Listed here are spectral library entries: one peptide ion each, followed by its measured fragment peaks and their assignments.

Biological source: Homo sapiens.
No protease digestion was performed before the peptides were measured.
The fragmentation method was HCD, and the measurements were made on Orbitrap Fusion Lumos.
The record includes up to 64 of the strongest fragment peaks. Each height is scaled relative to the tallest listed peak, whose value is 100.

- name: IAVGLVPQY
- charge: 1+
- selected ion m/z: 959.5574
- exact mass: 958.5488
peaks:
110.205  2
114.729  3
115.087  5
117.455  3
120.081  9
125.117  3
129.102  5
136.076  3 (imm. Y)
139.658  3
141.580  3
143.118  4
153.020  3
154.025  4
157.630  3
162.249  3
163.787  3
166.795  3
178.216  19
183.149  4
185.093  3
185.129  12 (b2)
185.165  7
198.124  16
199.236  3
225.087  4
225.160  5
226.119  86
228.134  9 (AVG internal)
231.098  6
242.151  5
250.997  4
253.193  5
270.181  23 (VGL internal)
284.197  25 (b3)
292.129  9 (y2-H2O)
293.114  15
296.197  8
310.140  15 (y2)
313.224  26 (a4)
322.157  4
327.203  8
341.219  93 (b4)
341.256  7
355.234  31
369.250  9 (VGLV internal)
383.266  15
390.165  18
395.265  22
407.193  100 (y3)
409.282  13
412.291  19
426.307  36 (a5)
437.313  5
440.287  35
454.302  44 (b5)
506.265  5 (y4)
508.350  10
525.377  7 (a6)
553.370  7 (b6)
559.243  5
671.952  4
730.579  5
895.577  9
Reliability: 99%

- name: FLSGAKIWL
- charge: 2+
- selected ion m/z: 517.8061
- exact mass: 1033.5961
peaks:
117.091  2
120.081  65 (imm. F)
129.102  21
130.065  2
131.070  2
132.102  12 (y1)
133.086  29
136.076  10
143.118  2
146.060  2
147.102  16
159.092  7 (imm. W)
166.053  3
173.128  3 (LS-CO internal)
177.112  16
178.220  2
191.128  7
199.181  4
200.140  5 (AK internal)
201.123  5 (LS internal)
205.143  2
227.175  4
233.165  100 (a2)
235.154  4
257.161  2 (GAK internal)
261.160  22 (b2)
279.137  3
295.165  3
297.191  2
300.171  3 (y2-H2O)
301.155  7
318.180  7 (y2)
327.202  11
329.183  2 (LSGA internal)
344.193  20 (SGAK internal)
348.191  2 (b3)
370.246  5 (GAKI internal)
385.243  3
429.282  6
435.266  2 (y8-H2O++)
439.266  11
457.277  61
466.256  2
501.328  9
508.797  2 (prec-H2O++)
530.274  3
552.349  2
556.325  3
559.359  5 (y4)
570.364  4
599.368  2
604.345  2 (b6)
615.361  7
625.344  4
630.398  2 (y5)
643.357  29
687.421  8 (y6)
699.422  4 (b7-H2O)
717.429  9 (b7)
756.439  7 (y7-H2O)
774.451  56 (y7)
774.534  2
887.536  6 (y8)
903.507  5 (b8)
Reliability: 99%

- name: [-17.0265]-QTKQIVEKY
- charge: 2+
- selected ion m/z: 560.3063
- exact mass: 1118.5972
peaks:
110.071  7
129.066  7
129.102  100
136.076  40 (imm. Y)
157.134  7
173.092  14
182.081  15 (y1)
201.087  64
215.139  17
229.118  19
229.155  12
240.134  37
243.134  56
247.129  8
258.143  7
282.644  7
300.155  7
310.176  30 (y2)
314.171  38
318.166  31
322.154  13
341.182  9 (b3)
365.194  8
379.185  8
387.198  14
415.219  15
421.208  7 (y3-H2O)
421.693  8
436.229  11
439.217  14 (y3)
443.214  36
451.197  38
451.230  12 (b4-H2O)
469.241  19 (b4)
478.774  13
500.283  22
510.784  12
538.287  16 (y4)
551.303  7 (prec-H2O++)
551.796  10 (prec-NH3++)
554.333  8 (a5)
564.280  39
571.320  31
580.273  8
582.325  24 (b5)
595.326  70
622.294  25
635.318  53
651.372  13 (y5)
653.401  10 (a6)
680.378  8
681.392  22 (b6)
700.363  19
737.892  14
743.311  10
746.354  9
764.361  28
779.432  8 (y6)
785.357  13
810.435  22 (b7)
842.379  58
913.417  38
1042.459  14
1113.495  7
Reliability: 99%

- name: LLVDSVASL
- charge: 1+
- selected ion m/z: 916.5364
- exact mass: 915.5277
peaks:
110.071  10
120.081  10
129.102  13
136.076  12
159.076  9
185.129  13
185.165  13
187.108  19
199.181  63 (a2)
213.160  20
215.103  13
227.175  100 (b2)
240.134  9 (SVA-H2O internal)
254.150  11
258.144  20 (SVA internal)
272.161  10 (y3-H2O)
281.222  31
282.181  26
284.124  98 (VDS-H2O internal)
284.197  9
296.197  11
298.140  11
298.212  11
302.135  61 (VDS internal)
316.150  19
326.244  28 (b3)
328.186  32 (LVD internal)
353.217  16
355.161  14
355.198  11
371.229  11 (y4-H2O)
373.171  41 (DSVA internal)
380.290  11
381.250  9
383.193  30
395.265  30
397.208  62
401.203  13 (VDSV internal)
411.223  17
415.219  53 (LVDS internal)
429.234  19
441.270  31 (b4)
451.255  11
454.230  10
468.246  23
468.282  12
472.240  14
482.299  12
486.256  23
486.293  10
495.318  17
496.277  32
510.293  59 (b5-H2O)
514.289  12
528.303  45 (b5)
564.341  9
567.315  12
581.329  10
581.368  13
582.350  9
585.326  12
599.333  17
609.362  21 (b6-H2O)
627.372  9 (b6)
Reliability: 99%

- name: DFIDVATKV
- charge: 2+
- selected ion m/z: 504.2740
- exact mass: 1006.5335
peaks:
118.086  3 (y1)
120.081  9 (imm. F)
129.102  17
166.086  2
173.092  1 (AT internal)
175.087  4
187.108  2 (DV-CO internal)
190.086  1
201.123  2 (y4-NH3++)
212.139  2 (TK-H2O internal)
215.103  3 (DV internal)
217.097  4
229.118  4 (ID internal)
229.154  1 (y2-NH3)
230.150  14 (TK internal)
231.170  2
233.165  3
235.108  100 (a2)
245.092  2 (b2-H2O)
246.181  15 (y2)
258.160  2
263.103  38 (b2)
283.176  2 (ATK-H2O internal)
286.139  5 (DVA internal)
300.061  1
301.187  4 (ATK internal)
328.187  3 (IDV internal)
330.182  2
347.229  11 (y3)
369.176  2
373.226  1 (y7++)
376.186  4 (b3)
382.245  2
387.188  7 (DVAT internal)
399.224  2 (IDVA internal)
400.256  2 (y4-H2O)
401.201  1
418.266  16 (y4)
431.703  1
445.701  1
454.705  9
482.261  3
491.213  5 (b4)
497.272  2
499.323  1 (y5-H2O)
500.272  4
517.335  15 (y5)
533.293  1
590.283  2 (b5)
596.340  1
610.357  2
614.351  3 (y6-H2O)
628.368  2
632.361  45 (y6)
645.273  1
646.372  1
662.280  3
663.284  5
727.435  3 (y7-H2O)
745.446  41 (y7)
759.346  1
775.365  1
776.367  4
902.496  1
Reliability: 99%

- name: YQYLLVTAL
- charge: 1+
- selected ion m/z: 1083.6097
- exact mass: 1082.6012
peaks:
120.080  5
122.045  5
126.817  6
131.035  6
136.076  26 (imm. Y)
137.715  6
143.239  5
153.445  6
171.735  7
178.213  9
178.221  14
194.502  7
200.082  7
210.418  6
235.672  7
249.159  9
264.133  8 (a2)
277.155  32
292.129  100 (b2)
320.892  7
321.205  7
343.092  7
360.192  11
367.954  7
388.186  18
390.239  18 (YLL internal)
405.214  38 (QYL internal)
428.440  7
455.193  47 (b3)
489.307  9 (YLLV internal)
492.488  9
518.300  9 (QYLL internal)
523.256  13
540.283  7 (a4)
568.276  19 (b4)
609.265  8
636.338  11
653.369  12 (a5)
681.356  8 (b5)
755.779  9
Reliability: 95%